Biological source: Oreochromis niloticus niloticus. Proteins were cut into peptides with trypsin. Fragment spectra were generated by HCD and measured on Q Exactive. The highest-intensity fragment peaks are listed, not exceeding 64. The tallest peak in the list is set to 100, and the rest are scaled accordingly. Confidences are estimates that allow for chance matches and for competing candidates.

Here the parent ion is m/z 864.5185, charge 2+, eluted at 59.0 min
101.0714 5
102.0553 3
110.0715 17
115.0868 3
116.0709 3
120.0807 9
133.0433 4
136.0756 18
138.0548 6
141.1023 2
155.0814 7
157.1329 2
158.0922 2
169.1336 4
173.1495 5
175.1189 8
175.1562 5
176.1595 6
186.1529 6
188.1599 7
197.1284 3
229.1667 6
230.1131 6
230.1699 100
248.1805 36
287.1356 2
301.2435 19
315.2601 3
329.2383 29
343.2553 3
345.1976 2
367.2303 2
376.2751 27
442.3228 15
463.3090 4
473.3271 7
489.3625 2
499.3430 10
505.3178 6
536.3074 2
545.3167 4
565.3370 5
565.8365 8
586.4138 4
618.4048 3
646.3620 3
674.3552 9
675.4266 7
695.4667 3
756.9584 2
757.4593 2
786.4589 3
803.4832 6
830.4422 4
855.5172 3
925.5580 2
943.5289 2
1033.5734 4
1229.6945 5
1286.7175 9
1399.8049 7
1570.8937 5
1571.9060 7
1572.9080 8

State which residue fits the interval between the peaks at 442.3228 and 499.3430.
The difference is 57.0202, which corresponds to glycine (G), residue mass 57.0215.

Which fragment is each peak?
y1 +K(+229.16) 376.2751 | y2 +E 505.3178 | y3 +L 618.4048 | y4 +G 675.4266 | y5 +Q 803.4832 | y7 +TE 1033.5734 | y9 +PV 1229.6945 | y10 +G 1286.7175 | y11 +L 1399.8049 | b1 +(+229.16)-V 329.2383 | b2 +L 442.3228 | b3 +G 499.3430 | b5 +PV 695.4667 | b7 +TE 925.5580 | y5-17 786.4589 | a1 301.2435 | precursor-18^2+ 855.5172 | Imm-Q 101.0714 | Imm-E 102.0553 | cleaved tag 230.1699

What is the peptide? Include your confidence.
(+229.16)-VLGPVTEQGLEK(+229.16)
Confidence: 99%

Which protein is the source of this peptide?
Transmembrane protein 214 (TMEM214, I3JDL1), residues 554 to 565.